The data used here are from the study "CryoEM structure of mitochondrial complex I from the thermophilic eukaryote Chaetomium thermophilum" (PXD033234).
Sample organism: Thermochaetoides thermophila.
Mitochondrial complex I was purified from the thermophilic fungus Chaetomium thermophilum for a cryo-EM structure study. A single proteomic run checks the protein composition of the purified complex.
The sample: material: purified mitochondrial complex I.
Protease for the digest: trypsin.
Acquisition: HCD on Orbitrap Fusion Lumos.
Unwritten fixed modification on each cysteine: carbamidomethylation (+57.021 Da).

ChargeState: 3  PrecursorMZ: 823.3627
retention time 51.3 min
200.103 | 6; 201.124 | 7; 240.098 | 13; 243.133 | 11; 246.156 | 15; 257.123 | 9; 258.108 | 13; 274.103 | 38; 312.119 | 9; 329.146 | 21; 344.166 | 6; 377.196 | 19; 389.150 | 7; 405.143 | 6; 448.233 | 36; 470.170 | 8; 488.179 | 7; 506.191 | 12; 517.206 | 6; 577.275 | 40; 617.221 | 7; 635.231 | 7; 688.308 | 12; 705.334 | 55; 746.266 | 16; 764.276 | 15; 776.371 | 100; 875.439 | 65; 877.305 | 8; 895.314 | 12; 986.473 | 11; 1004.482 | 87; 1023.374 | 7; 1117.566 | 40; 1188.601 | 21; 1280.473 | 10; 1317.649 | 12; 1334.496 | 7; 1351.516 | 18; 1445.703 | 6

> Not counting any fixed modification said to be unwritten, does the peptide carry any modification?
None.

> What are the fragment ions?
200.103 → int(AQ)
240.098 → int(QE-H2O)
243.133 → int(IE)
246.156 → y2
257.123 → int(QQ)
258.108 → int(QE)
274.103 → b3
329.146 → int(QEA)
344.166 → y6-H2O++
377.196 → y3
389.150 → int(EMQ)
405.143 → b4
448.233 → y4
488.179 → b5-H2O
506.191 → b5
517.206 → int(EMQQ)
577.275 → y5
617.221 → b6-H2O
635.231 → b6
688.308 → y6-NH3
705.334 → y6
746.266 → b7-H2O
764.276 → b7
776.371 → y7
875.439 → y8
877.305 → b8-H2O
895.314 → b8
986.473 → y9-H2O
1004.482 → y9
1023.374 → b9
1117.566 → y10
1188.601 → y11
1280.473 → b11
1317.649 → y12
1334.496 → b12-NH3
1351.516 → b12
1445.703 → y13

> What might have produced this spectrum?
SADMTEEMQQEAIEVAQEAMAR
Reliability: near certain
Not ruled out: none in contention

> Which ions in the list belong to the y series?
y2, y3, y4, y5, y6, y7, y8, y9, y10, y11, y12 and y13.

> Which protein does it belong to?
Dynein light chain (CTHT_0058240, G0SCS3, Chaetomium thermophilum), residues 31 to 52.

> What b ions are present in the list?
b3, b4, b5, b6, b7, b8, b9, b11 and b12.

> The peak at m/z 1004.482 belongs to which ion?
At m/z 1004.482: y9, corresponding to the last 9 residues (EVAQEAMAR), charge 1+.